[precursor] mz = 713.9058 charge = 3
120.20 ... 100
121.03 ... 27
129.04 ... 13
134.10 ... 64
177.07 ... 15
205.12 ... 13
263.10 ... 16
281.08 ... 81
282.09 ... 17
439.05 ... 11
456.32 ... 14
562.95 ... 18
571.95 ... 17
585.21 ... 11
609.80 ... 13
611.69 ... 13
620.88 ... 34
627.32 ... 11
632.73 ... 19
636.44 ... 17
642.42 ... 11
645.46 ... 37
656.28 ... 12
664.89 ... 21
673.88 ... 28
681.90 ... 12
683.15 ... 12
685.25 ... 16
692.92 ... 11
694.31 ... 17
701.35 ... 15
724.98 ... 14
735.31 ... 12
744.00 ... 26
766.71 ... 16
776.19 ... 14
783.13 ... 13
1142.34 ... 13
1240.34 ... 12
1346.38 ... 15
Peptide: unidentified

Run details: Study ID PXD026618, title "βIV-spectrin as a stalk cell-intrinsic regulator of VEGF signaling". Derived from Mus musculus. Experimental condition: material: endothelial cells; extract: phosphopeptide enrichment, TiO2. Acquisition was done on Orbitrap Fusion Lumos. Fragments were measured at unit resolution, so match them within 0.5 m/z.